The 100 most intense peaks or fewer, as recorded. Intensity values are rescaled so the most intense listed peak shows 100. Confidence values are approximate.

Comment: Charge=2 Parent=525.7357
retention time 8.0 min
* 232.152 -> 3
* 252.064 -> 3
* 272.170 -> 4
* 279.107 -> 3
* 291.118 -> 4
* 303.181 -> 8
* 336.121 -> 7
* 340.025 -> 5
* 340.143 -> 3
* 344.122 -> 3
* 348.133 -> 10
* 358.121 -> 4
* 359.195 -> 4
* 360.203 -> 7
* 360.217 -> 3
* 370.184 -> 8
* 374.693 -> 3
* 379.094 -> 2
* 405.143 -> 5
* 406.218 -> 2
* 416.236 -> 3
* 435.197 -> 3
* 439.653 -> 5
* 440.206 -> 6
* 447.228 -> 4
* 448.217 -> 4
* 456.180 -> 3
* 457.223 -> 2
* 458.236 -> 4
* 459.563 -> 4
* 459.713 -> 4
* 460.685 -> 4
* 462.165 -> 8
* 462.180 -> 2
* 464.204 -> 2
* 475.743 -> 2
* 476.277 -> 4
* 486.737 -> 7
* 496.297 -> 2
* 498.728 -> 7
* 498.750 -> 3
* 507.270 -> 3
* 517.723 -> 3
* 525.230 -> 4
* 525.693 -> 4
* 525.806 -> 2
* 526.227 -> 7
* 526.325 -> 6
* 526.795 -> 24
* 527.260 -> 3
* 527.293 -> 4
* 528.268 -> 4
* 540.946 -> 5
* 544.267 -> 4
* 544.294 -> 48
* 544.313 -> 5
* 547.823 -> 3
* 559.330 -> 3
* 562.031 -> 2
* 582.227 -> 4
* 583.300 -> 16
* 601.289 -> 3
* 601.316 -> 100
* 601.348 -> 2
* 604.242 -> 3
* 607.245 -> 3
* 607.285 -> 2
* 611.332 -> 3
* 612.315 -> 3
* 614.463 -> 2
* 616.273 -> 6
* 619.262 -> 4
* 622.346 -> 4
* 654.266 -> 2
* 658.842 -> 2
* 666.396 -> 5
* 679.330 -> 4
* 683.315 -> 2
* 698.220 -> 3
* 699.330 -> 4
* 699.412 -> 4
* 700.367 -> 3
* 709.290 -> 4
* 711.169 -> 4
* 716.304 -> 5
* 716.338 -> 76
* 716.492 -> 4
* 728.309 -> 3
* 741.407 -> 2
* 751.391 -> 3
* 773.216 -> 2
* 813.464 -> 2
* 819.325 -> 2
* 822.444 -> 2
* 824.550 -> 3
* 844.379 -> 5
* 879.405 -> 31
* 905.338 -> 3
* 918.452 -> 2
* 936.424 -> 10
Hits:
- [Carbamidomethyl]-GGYDGPSQGR, 0.85
- something else, 0.15
Mods: carbamidomethylation on the N-terminus; Monoisotopic mass: 1049.4526 Da; Precursor error: +4.0 ppm
Fragment assignments: [(336.121, "int GYD"), (360.203, "y3"), (440.206, "y8^2+"), (459.713, "y9-18^2+"), (544.294, "y5"), (583.300, "y6-18"), (601.316, "y6"), (604.242, "b6"), (716.338, "y7"), (879.405, "y8"), (936.424, "y9")]

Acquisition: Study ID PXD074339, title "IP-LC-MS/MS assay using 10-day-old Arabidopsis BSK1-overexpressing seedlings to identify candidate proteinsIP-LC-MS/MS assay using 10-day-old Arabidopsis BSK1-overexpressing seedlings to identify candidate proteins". The sample material stems from Arabidopsis thaliana. Proteolysis was carried out with trypsin. The mass spectrometer used was timsTOF Pro, with CID as the fragmentation method.